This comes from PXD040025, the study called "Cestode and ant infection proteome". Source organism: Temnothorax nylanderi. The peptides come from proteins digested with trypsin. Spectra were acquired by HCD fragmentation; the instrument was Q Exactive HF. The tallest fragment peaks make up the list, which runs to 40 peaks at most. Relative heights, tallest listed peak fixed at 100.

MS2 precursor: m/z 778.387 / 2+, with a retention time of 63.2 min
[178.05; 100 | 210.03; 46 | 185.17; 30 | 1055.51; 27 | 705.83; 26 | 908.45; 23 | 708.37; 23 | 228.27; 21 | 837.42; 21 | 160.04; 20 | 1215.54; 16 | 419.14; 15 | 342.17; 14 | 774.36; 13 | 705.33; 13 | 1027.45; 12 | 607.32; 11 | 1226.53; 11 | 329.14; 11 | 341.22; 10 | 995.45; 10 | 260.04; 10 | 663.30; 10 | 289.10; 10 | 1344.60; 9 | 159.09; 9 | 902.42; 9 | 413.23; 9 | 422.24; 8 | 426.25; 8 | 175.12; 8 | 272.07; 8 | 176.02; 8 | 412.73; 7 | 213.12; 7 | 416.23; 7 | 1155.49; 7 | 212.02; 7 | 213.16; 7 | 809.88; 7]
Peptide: VIQC[Carbamidomethyl]FAETGQFQK [99%]
Modifications: carbamidomethylation on C4
Molecular formula: C69H106N18O21S
Calculated mass: 1554.7501 Da
Matched intensity: 30%
Measured neutral mass: 1554.759 Da
Stretches of unproven order: V1-I2, G9-Q10, F11-K13
Marked peaks: 422.24 y3; 607.32 y5; 708.37 y6; 837.42 y7; 908.45 y8; 1055.51 y9; 1215.54 y10; 213.16 b2; 341.22 b3; 663.30 y11-H2O 2+; 185.17 a2